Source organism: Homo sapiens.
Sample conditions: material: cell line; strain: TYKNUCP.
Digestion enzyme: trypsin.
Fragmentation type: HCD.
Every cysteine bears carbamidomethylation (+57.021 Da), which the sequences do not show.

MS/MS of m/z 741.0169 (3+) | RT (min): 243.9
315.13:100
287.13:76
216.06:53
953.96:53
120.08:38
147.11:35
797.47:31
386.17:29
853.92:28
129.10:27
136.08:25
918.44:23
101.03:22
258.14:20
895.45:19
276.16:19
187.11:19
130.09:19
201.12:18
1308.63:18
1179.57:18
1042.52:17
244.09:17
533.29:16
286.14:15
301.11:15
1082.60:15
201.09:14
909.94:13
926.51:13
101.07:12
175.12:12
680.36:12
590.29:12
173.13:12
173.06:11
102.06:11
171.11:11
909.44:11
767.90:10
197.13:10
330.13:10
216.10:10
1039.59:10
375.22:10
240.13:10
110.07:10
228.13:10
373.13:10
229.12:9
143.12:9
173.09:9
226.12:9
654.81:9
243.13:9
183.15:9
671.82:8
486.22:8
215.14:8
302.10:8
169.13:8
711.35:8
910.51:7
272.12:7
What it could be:
1. (+43.01)-GDVAEGDLIEHFSQFGTVEK: 0.99
Mods: carbamylation on the N-terminus; Monoisotopic mass: 2220.0335 Da; Intensity explained: 78%; Backbone bonds with an ion: 16 of 19; From protein: Heterogeneous nuclear ribonucleoprotein A0 (HNRNPA0, Q13151); Residues the ladder does not order: G6-D7, S13-Q14, G16-T17
Peak annotations:
315.13:100 = b3
287.13:76 = a3
216.06:53 = b2
953.96:53 = y17²⁺
120.08:38 = imm F
147.11:35 = y1
797.47:31 = unknown
386.17:29 = b4
853.92:28 = y15²⁺
129.10:27 = y1-H2O
136.08:25 = unknown
918.44:23 = y16²⁺
101.03:22 = b1
258.14:20 = y2-H2O
895.45:19 = y8
276.16:19 = y2
187.11:19 = unknown
130.09:19 = y1-NH3
201.12:18 = internal TV
1308.63:18 = y11
1179.57:18 = y10
1042.52:17 = y9
244.09:17 = unknown
533.29:16 = y5
286.14:15 = internal DVA
301.11:15 = unknown
1082.60:15 = unknown
201.09:14 = internal AE
909.94:13 = y16-NH3²⁺
926.51:13 = unknown
101.07:12 = imm Q
175.12:12 = unknown
680.36:12 = y6
590.29:12 = y10²⁺
173.13:12 = internal TV-CO
173.06:11 = internal GD
102.06:11 = imm E
171.11:11 = internal VA
909.44:11 = y16-H2O²⁺
767.90:10 = y13²⁺
197.13:10 = unknown
330.13:10 = unknown
216.10:10 = internal SQ
1039.59:10 = unknown
375.22:10 = y3
240.13:10 = unknown
110.07:10 = imm H
228.13:10 = unknown
373.13:10 = internal AEGD
229.12:9 = internal DL
143.12:9 = internal VA-CO
173.09:9 = internal AE-CO
226.12:9 = unknown
654.81:9 = y11²⁺
243.13:9 = internal IE
183.15:9 = unknown
671.82:8 = unknown
486.22:8 = unknown
215.14:8 = internal IE-CO
302.10:8 = internal EGD
169.13:8 = unknown
711.35:8 = y12²⁺
910.51:7 = unknown
272.12:7 = unknown